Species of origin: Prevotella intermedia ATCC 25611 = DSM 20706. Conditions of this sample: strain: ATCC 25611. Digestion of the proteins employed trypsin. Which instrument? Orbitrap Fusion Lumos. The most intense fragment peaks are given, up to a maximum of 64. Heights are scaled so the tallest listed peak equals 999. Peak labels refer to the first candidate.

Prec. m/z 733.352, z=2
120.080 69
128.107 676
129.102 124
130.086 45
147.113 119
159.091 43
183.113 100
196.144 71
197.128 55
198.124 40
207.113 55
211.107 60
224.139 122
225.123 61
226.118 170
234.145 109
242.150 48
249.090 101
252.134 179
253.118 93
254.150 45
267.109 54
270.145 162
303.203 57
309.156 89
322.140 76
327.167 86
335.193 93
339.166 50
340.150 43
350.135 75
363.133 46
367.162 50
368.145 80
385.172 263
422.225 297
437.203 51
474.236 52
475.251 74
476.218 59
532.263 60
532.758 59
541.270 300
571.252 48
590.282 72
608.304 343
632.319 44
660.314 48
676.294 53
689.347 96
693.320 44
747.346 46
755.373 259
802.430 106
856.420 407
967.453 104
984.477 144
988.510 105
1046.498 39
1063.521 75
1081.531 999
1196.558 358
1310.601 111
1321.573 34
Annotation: 120.080 = immonium F | 128.107 = a1 | 129.102 = y1-H2O | 130.086 = y1-NH3 | 147.113 = y1 | 159.091 = immonium W | 198.124 = int. PQ-CO | 226.118 = int. PQ | 234.145 = y2 | 242.150 = a2 | 252.134 = b2-H2O | 253.118 = b2-NH3 | 270.145 = b2 | 309.156 = int. PQT-H2O | 327.167 = int. PQT | 335.193 = y3 | 367.162 = b3-H2O | 368.145 = b3-NH3 | 385.172 = b3 | 422.225 = y4 | 474.236 = int. PQTF | 532.263 = y9-H2O++ | 532.758 = y9-NH3++ | 541.270 = y9++ | 608.304 = y5 | 660.314 = int. PQTFW | 693.320 = b6-H2O | 747.346 = int. PQTFWS | 755.373 = y6 | 856.420 = y7 | 967.453 = y8-NH3 | 984.477 = y8 | 1063.521 = y9-H2O | 1081.531 = y9 | 1196.558 = y10 | 1310.601 = y11
Assignment: (ac)-INDPQTFWSTSK - 0.40; or other - 0.60
Observed mass: 1464.689 Da